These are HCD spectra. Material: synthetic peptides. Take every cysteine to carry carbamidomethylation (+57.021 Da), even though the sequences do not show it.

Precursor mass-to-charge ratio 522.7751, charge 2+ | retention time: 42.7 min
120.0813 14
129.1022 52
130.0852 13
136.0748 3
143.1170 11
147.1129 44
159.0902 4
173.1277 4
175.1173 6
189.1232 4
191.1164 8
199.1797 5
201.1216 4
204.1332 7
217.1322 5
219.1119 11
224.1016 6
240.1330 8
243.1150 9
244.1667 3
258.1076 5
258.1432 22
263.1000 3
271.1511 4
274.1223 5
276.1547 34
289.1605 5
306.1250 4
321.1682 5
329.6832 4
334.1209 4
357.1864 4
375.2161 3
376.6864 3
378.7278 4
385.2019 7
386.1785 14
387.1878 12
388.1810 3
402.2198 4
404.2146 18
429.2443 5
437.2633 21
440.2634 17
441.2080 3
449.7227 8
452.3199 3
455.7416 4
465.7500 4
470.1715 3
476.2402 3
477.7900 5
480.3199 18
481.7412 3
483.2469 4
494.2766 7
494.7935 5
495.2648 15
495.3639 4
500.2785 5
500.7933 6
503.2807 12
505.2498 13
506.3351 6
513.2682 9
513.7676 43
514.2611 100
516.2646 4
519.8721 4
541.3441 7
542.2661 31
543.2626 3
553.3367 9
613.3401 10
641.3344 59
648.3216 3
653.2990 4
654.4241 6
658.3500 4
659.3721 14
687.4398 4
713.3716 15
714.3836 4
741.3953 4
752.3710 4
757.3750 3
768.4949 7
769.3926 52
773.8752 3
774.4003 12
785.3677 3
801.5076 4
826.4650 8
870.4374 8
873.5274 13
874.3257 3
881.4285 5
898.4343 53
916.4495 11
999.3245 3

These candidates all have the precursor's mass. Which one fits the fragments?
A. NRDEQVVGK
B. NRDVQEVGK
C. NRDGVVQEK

NRDGVVQEK (C). For the b and y ions, the match counts are 9 for A, 9 for B and 16 for C.

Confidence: very high, 99%
Fragment ions: y1+ 147.11 | y2+ 276.15 | y3+ 404.21 | y4+ 503.28 | y6+ 659.37 | y7+ 774.40 | y8++ 465.75 | b2+ 271.15 | b3+ 386.18 | b5+ 542.27 | b6+ 641.33 | b6++ 321.17 | b7+ 769.39 | b7++ 385.20 | b8+ 898.43 | b8++ 449.72 | y1-H2O+ 129.10 | y1-NH3+ 130.09 | y2-H2O+ 258.14 | y3-NH3+ 387.19 | y7-NH3+ 757.38 | b7-NH3+ 752.37 | b7-NH3++ 376.69 | b8-NH3++ 441.21 | a6+ 613.34 | a7+ 741.40 | a8+ 870.44 | prec-H2O++ 513.77 | prec-NH3++ 514.26 | internal QE 258.11